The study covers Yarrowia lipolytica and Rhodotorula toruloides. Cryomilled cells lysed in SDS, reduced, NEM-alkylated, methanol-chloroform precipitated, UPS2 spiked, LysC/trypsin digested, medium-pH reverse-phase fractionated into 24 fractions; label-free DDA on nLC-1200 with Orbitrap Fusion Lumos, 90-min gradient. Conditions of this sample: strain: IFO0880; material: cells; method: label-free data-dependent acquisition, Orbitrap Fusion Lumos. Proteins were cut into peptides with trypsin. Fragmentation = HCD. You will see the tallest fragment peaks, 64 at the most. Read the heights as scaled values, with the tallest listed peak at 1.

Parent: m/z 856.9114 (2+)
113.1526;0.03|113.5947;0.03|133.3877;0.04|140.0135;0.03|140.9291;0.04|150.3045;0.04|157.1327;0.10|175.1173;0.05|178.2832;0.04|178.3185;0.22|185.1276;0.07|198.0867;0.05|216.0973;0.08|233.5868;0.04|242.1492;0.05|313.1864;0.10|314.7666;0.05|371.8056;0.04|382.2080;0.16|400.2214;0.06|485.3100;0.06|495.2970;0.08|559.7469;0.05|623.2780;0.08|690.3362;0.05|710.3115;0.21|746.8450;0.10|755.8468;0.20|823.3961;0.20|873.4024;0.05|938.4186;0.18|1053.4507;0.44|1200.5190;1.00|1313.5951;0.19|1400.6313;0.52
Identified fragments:
mz,ion
175.1173,y1
623.2780,y5
710.3115,y6
823.3961,y7
938.4186,y8
1053.4507,y9
1200.5190,y10
1313.5951,y11
1400.6313,y12
185.1276,b2
313.1864,b3
400.2214,b4
755.8468,y13-H2O^2+
382.2080,b4-H2O
495.2970,b5-H2O
873.4024,b8-NH3
157.1327,a2
198.0867,internal-QS-H2O
216.0973,internal-QS
242.1492,internal-LQ
Peptide candidates:
* ALQSLFDDLSTSEMR [very strong, 99%]
Theoretical neutral mass: 1711.8087 Da
Error: -0.3 ppm
Backbone bonds with an ion: 10 of 14
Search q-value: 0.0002
Observed mass: 1711.808 Da
Order not shown by the fragments: A1-L2, T11-M14